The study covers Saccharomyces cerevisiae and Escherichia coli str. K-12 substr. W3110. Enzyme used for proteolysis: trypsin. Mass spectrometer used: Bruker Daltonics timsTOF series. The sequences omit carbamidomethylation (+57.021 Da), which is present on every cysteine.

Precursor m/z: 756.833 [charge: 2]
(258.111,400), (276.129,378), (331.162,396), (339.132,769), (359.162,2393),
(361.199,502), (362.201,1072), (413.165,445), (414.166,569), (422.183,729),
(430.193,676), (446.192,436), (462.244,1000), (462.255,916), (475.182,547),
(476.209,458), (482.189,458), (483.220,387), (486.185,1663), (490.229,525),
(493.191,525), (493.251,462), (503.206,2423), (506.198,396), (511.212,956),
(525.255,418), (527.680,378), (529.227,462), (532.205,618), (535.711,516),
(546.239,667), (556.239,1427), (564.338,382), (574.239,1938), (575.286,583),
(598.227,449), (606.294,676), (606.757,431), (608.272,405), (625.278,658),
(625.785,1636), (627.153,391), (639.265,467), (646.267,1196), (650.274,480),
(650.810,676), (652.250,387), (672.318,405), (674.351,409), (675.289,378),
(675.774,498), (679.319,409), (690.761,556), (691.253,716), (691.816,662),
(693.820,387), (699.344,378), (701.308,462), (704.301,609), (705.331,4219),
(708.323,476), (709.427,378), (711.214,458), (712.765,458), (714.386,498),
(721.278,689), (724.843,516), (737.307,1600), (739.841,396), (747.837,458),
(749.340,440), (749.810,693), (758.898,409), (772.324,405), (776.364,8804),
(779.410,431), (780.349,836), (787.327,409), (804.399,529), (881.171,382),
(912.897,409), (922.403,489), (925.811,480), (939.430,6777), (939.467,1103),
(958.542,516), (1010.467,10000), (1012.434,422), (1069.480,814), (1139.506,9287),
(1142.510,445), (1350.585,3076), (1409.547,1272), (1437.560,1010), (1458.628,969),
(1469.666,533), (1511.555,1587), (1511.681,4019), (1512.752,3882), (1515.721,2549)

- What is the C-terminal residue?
  It is arginine (R).

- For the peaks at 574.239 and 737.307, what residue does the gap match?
  The spacing of 163.068 matches tyrosine (Y), whose residue mass is 163.063.

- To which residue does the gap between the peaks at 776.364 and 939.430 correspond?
  The two peaks differ by 163.066; this matches tyrosine (Y), residue mass 163.063.

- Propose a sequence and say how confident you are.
  GSTQEAYANETWR
Reliability: 99%

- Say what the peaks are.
  y2 361.199; int TQEA 430.193; y3 462.244; b5-NH3 486.185; b5 503.206; b6-H2O 556.239; b6 574.239; y10-H2O++ 625.278; y5 705.331; b7 737.307; precursor-H2O++ 747.837; y6 776.364; y7 939.430; y8 1010.467; y9 1139.506; y11-H2O 1350.585

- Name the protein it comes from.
  Lysine/arginine/ornithine-binding periplasmic protein (argT, P09551, Escherichia coli), residues 141 to 153.

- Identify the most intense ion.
  It is y8 at m/z 1010.467: the last 8 residues (AYANETWR), charge 1+.